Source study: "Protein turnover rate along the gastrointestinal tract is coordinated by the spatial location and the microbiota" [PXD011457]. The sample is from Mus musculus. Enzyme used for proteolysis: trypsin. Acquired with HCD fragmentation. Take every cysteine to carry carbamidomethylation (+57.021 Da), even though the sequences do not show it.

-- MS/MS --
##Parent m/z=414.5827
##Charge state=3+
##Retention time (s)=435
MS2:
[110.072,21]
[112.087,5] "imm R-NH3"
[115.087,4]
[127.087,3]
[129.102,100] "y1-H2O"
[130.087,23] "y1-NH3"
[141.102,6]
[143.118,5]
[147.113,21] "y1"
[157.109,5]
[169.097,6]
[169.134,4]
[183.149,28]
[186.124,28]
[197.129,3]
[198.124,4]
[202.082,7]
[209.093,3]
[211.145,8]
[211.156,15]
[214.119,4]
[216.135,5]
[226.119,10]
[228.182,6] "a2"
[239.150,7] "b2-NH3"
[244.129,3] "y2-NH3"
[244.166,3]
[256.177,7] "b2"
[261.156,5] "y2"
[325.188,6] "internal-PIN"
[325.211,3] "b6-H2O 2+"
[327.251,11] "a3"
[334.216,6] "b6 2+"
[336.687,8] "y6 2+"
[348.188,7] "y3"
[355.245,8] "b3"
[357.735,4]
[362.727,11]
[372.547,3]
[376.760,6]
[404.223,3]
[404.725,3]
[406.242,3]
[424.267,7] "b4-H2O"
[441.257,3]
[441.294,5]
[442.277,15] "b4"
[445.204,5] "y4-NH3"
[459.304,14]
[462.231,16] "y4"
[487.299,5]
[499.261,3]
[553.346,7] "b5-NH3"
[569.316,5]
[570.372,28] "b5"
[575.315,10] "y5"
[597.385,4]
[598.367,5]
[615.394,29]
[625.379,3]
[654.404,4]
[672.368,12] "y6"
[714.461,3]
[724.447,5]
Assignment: RVVSKPINSNK 0.99
Chemical formula: C53H96N18O16
Precursor mass error: +0.9 ppm
Matched intensity: 53%
Bonds covered: 9 of 10
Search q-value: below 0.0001
Neutral mass: 1240.726 Da
Residues whose order the peaks leave open: R1-V2